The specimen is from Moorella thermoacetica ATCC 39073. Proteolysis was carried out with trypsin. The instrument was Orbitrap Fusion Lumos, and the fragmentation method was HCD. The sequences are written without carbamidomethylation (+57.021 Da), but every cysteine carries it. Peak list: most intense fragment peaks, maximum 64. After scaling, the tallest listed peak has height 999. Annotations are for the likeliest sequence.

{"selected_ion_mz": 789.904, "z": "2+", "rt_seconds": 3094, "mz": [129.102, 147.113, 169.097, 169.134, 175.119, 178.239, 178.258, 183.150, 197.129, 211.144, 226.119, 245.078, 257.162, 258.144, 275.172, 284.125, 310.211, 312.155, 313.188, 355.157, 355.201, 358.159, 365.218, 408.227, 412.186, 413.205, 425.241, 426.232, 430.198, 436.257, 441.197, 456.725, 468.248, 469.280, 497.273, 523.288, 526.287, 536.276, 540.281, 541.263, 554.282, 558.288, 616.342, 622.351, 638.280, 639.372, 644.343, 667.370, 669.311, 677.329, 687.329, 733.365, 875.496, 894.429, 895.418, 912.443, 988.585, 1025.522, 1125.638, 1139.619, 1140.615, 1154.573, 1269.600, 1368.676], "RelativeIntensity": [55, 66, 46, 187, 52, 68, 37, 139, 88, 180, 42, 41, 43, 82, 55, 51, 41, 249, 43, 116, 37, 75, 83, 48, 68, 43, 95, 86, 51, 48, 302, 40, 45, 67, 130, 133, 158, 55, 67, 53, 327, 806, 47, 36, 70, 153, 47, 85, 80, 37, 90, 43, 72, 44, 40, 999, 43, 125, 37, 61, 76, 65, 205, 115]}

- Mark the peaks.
  - 147.113: y(1) +K
- 275.172: y(2) +Q
- 558.288: y(5) +PGE
- 687.329: y(6) +E
- 912.443: y(8) +PQ
- 456.725: y(8) 2+
- 1025.522: y(9) +L
- 1154.573: y(10) +E
- 1269.600: y(11) +D
- 1368.676: y(12) +V
- 733.365: y(13) 2+ +P
- 211.144: b(2) +LP
- 310.211: b(3) +V
- 425.241: b(4) +D
- 554.282: b(5) +E
- 667.370: b(6) +L
- 129.102: y(1)-H2O
- 257.162: y(2)-H2O
- 258.144: y(2)-NH3
- 540.281: y(5)-H2O
- 541.263: y(5)-NH3
- 894.429: y(8)-H2O
- 895.418: y(8)-NH3
- 536.276: b(5)-H2O
- 183.150: a(2)
- 526.287: a(5)
- 639.372: a(6)
- 169.134: int(PV-CO)
- 197.129: int(PV)
- 226.119: int(PQ)
- 245.078: int(DE)
- 284.125: int(EPG)
- 312.155: int(PVD)
- 358.159: int(DEL)
- 412.186: int(QEPG)
- 441.197: int(PVDE)
- 468.248: int(ELPQ)
- 638.280: int(PQEPGE)

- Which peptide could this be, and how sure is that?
  LPVDELPQEPGEQK 99%

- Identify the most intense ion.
  The ion y(8) gives the peak at m/z 912.443; it corresponds to the last 8 residues (PQEPGEQK), charge 1+.

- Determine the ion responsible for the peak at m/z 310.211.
  What appears at m/z 310.211 is b(3), namely the first 3 residues (LPV), charge 1+.

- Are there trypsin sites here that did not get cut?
  No missed sites.